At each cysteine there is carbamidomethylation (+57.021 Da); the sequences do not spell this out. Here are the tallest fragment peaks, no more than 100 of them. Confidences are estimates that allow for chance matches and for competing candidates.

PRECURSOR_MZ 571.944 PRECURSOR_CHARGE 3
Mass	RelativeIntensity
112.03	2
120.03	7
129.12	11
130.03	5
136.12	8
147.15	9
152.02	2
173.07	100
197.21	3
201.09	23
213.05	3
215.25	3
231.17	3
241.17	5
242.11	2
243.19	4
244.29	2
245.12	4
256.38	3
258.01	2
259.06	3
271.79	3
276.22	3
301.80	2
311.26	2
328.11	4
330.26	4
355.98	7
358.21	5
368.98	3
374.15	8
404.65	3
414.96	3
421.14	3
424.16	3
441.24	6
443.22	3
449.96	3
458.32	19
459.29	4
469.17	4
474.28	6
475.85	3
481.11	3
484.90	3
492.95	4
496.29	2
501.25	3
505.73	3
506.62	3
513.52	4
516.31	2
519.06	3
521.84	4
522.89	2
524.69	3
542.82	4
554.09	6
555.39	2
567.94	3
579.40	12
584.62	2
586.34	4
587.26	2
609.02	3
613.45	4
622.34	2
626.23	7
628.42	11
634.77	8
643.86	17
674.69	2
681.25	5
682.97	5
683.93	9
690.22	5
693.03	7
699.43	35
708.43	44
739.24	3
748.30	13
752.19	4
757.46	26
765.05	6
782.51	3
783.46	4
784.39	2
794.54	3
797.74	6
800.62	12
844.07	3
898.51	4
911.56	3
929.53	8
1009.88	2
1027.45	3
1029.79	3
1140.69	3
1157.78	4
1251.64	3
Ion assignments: 147.15 [y1] | 276.22 [y2] | 898.51 [y7] | 1027.45 [y8] | 628.42 [y10²⁺] | 757.46 [y12²⁺] | 201.09 [b2] | 330.26 [b3] | 129.12 [y1-H2O] | 458.32 [y4-H3PO4] | 586.34 [y5-H3PO4] | 699.43 [y6-H3PO4] | 800.62 [y7-H3PO4] | 929.53 [y8-H3PO4] | 579.40 [y10-H3PO4²⁺] | 643.86 [y11-H3PO4²⁺] | 683.93 [y11-H2O²⁺] | 708.43 [y12-H3PO4²⁺] | 748.30 [y12-H2O²⁺] | 173.07 [a2]
Candidate: SLEEDLETLKS[+79.9663]LEK, probability 95%; SLEEDLET[+79.9663]LKSLEK, probability 5%
The doubt is over which residue is modified.
Modifications: phosphorylation on S11; Explained intensity: 55%; Bond coverage: 7 of 13; Source protein: Nestin (NES, P48681); Protein's organism: Homo sapiens; Measured neutral mass: 1712.810 Da; Order taken from the database: S1-L2, D5-L6, T8-L12

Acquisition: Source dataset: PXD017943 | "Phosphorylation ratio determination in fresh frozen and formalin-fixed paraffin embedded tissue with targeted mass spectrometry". Derived from Homo sapiens. Recorded for this sample: material: fresh frozen brain tissue; clinical group: glioblastoma multiforme. Measured on Orbitrap Fusion Lumos. Low-resolution MS/MS; allow 0.5 m/z on fragment masses.